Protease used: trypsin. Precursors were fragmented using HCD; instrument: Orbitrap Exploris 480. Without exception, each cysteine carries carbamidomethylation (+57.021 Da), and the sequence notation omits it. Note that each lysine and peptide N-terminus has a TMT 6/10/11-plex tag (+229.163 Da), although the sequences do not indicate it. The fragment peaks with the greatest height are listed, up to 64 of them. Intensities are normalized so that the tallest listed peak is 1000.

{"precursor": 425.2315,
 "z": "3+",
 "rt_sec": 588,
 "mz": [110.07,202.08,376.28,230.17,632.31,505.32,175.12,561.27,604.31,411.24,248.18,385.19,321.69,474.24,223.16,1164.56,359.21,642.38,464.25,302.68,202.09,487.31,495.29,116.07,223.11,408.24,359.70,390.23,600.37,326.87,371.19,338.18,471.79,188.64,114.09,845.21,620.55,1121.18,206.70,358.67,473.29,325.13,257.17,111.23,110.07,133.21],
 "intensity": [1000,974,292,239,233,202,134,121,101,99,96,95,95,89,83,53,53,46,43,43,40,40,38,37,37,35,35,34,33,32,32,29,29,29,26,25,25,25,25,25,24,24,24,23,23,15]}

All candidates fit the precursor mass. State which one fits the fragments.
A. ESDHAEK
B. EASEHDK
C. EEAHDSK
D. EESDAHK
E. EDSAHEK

E

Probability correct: 99%
Fragment matches:
376.28 y1
188.64 y1++
505.32 y2
642.38 y3
321.69 y3++
359.21 b1
474.24 b2
561.27 b3
632.31 b4
385.19 b5++
487.31 y2-H2O
604.31 a4
110.07 H immonium
230.17 cleaved tag